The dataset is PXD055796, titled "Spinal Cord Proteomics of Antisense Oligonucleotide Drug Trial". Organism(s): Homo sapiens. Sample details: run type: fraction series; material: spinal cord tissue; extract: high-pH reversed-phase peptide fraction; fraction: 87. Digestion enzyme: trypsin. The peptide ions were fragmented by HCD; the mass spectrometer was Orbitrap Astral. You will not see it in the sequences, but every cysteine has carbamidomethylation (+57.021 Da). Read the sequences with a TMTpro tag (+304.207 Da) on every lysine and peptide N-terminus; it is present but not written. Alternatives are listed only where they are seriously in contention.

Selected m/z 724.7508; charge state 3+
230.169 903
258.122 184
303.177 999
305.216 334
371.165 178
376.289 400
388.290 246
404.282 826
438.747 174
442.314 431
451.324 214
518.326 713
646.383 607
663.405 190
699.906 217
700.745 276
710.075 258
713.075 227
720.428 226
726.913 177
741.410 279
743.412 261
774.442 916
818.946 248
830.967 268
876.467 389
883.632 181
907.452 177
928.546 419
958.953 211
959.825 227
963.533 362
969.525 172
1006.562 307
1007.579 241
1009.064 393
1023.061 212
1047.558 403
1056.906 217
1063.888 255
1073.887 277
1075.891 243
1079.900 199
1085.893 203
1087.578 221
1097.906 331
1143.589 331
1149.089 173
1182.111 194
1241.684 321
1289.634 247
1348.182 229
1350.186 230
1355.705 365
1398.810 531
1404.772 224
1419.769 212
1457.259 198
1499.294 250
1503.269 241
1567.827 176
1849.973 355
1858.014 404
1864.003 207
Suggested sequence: VNQQPN[Deamidated]TSDKK, probability 0.80
Observed mass: 2171.231 Da
Fragment annotation: 451.324 -> y1, 883.632 -> y2, 442.314 -> y2^2, 1398.810 -> y7, 699.906 -> y7^2, 404.282 -> b1, 518.326 -> b2, 646.383 -> b3, 774.442 -> b4, 1087.578 -> b7, 1289.634 -> b9, 876.467 -> y10-NH3^2, 376.289 -> a1, 371.165 -> int(NQQ), 305.216 -> tag ion